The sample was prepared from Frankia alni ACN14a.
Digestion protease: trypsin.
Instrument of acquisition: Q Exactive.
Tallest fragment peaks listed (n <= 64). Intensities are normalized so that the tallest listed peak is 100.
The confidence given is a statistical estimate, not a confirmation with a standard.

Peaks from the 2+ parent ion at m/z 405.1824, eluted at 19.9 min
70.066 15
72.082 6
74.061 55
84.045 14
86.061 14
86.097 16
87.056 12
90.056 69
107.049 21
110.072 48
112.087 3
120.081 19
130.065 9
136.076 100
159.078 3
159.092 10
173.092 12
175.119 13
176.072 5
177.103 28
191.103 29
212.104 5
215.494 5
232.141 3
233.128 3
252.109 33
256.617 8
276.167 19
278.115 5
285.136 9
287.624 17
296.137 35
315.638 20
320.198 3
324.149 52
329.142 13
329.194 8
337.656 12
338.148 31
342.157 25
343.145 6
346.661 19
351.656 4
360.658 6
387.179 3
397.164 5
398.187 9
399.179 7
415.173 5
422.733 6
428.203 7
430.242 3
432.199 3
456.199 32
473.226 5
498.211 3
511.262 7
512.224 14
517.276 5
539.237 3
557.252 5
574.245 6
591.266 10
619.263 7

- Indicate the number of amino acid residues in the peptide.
  7 amino acid residues.

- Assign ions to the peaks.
  90.056 = y1 | 191.103 = y2 | 342.157 = b3 | 456.199 = b4 | 619.263 = b5 | 360.658 = b6(2+) | 173.092 = y2-H2O | 324.149 = b3-H2O | 351.656 = b6-H2O(2+) | 177.103 = a2 | 428.203 = a4 | 591.266 = a5 | 252.109 = internal HN | 278.115 = internal NY | 285.136 = internal FH | 399.179 = internal FHN | 415.173 = internal HNY | 74.061 = immonium T | 87.056 = immonium N | 110.072 = immonium H | 120.081 = immonium F | 136.076 = immonium Y

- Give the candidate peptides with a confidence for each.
  1) GFHNYTA (confidence 90%)

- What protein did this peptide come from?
  3-hydroxybutyryl-CoA dehydrogenase (Beta-hydroxybutyryl-CoA dehydrogenase) (BHBD) (FRAAL1983, Q0RPA0), residues 313 to 319.

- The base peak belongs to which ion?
  The peak at m/z 136.076 comes from immonium Y, that is, the immonium ion of tyrosine.

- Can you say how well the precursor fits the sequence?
  Calc. m/z 405.1825, error -0.2 ppm.

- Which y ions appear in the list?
  y1 and y2.